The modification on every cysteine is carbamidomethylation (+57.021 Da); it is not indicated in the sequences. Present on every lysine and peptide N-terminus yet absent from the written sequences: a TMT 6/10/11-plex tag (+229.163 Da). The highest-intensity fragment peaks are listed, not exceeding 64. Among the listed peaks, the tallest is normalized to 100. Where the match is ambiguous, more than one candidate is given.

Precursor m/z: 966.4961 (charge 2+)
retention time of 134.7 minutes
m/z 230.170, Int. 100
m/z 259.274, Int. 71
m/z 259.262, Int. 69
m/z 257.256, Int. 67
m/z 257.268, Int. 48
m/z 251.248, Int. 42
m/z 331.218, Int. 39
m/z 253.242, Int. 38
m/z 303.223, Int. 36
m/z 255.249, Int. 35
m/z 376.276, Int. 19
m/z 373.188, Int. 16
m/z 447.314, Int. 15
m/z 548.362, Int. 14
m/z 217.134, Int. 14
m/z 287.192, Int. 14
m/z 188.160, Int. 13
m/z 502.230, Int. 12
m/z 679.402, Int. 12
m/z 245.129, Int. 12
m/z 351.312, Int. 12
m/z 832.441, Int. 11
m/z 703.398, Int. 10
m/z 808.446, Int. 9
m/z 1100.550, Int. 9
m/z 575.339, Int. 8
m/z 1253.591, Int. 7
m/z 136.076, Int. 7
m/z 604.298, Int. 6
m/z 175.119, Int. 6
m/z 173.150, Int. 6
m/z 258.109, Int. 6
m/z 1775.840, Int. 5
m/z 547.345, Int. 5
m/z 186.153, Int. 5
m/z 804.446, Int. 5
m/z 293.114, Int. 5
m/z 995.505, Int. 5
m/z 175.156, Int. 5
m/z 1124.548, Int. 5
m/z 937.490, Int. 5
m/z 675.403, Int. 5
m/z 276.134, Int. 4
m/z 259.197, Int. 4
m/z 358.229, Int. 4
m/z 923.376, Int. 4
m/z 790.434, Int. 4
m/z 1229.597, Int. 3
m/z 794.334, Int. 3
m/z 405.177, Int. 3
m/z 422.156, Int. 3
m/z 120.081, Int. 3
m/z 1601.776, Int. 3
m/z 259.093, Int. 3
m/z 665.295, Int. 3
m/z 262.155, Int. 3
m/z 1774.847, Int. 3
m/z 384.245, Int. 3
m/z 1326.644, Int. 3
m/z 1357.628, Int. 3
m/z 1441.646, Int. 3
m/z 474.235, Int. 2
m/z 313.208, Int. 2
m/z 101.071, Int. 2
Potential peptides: {"TPFQEYEEMTAK": "99%"}
Mods: only the fixed ones
Elemental formula: C81[13C]8H136N16[15N]2O27S
Monoisotopic mass: 1930.9752 Da
Precursor error: +1.3 ppm
Backbone bonds with an ion: 10 of 11
Precursor neutral mass: 1930.978 Da
Peak assignments: 376.276 -> y1 +K, 447.314 -> y2 +A, 548.362 -> y3 +T, 679.402 -> y4 +M, 808.446 -> y5 +E, 937.490 -> y6 +E, 1100.550 -> y7 +Y, 1229.597 -> y8 +E, 1601.776 -> y11 +PFQ, 331.218 -> b1 +T, 575.339 -> b3 +PF, 703.398 -> b4 +Q, 832.441 -> b5 +E, 995.505 -> b6 +Y, 1124.548 -> b7 +E, 1253.591 -> b8 +E, 790.434 -> y5-H2O, 303.223 -> a1, 547.345 -> a3, 675.403 -> a4, 804.446 -> a5, 373.188 -> internal PFQ, 405.177 -> internal FQE, 422.156 -> internal EYE, 502.230 -> internal PFQE, 665.295 -> internal PFQEY, 794.334 -> internal PFQEYE, 101.071 -> Q immonium, 120.081 -> F immonium, 136.076 -> Y immonium, 230.170 -> tag ion

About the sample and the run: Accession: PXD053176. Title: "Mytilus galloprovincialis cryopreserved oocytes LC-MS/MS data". Taxonomy: Mytilus galloprovincialis. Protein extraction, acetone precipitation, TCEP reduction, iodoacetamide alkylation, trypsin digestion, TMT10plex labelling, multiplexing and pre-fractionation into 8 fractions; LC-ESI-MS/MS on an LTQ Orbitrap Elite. Sample details: material: oocytes; multiplexed conditions: seawater control, DMSO 1.5 M, ethylene glycol 1.5 M, each cryoprotectant with flash freezing or monitored slow freezing; fraction: 4. Digested with trypsin. Data were collected on LTQ Orbitrap Elite.